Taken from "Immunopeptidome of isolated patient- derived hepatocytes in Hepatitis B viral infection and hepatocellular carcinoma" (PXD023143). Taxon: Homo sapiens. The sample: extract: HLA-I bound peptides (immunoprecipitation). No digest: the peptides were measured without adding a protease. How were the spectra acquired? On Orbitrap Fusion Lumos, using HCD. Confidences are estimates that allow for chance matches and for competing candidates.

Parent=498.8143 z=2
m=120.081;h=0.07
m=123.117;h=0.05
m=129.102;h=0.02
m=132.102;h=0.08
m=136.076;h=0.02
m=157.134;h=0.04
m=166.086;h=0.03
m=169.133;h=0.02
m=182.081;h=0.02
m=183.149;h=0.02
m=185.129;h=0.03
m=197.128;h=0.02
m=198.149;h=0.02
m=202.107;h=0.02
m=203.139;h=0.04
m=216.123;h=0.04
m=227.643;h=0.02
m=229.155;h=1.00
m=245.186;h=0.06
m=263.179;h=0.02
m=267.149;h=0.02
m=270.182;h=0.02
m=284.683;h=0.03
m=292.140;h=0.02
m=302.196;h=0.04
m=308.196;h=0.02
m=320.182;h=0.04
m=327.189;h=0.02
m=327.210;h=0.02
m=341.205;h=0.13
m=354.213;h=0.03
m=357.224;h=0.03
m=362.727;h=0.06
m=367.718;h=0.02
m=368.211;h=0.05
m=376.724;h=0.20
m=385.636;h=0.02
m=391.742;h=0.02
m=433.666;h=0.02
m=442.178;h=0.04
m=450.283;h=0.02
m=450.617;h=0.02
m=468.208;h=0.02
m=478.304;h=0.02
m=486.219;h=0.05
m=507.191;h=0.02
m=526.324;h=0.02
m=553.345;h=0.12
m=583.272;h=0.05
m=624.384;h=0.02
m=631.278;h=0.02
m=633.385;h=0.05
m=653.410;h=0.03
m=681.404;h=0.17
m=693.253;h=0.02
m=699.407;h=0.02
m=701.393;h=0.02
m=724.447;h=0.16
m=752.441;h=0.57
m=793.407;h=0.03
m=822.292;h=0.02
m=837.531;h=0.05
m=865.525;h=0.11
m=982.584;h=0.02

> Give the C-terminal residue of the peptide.
L/I (leucine or isoleucine).

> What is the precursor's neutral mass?
Take the m/z, subtract 1.00728, multiply what remains by 2, and you get 995.614 Da.

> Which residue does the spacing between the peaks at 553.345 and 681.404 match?
The distance between the peaks is 128.059, which fits the residue mass of glutamine (Q), 128.059.

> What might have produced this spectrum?
SRIPVQALL (99%)

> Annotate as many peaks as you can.
y1 (132.102); b4^2 (227.643); y2 (245.186); b6^2 (341.205); b3 (357.224); b7-H2O^2 (367.718); b7-NH3^2 (368.211); b7^2 (376.724); y5-NH3 (526.324); b5 (553.345); a6 (653.410); b6 (681.404); a7 (724.447); b7 (752.441); a8 (837.531); b8 (865.525)

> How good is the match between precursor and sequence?
+1.3 ppm, based on a calculated m/z of 498.8137.

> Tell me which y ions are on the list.
y1 and y2.

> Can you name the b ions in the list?
b3, b4, b5, b6, b7 and b8.

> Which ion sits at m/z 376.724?
The signal at m/z 376.724 is annotated b7^2: the first 7 residues (SRIPVQA), charge 2+.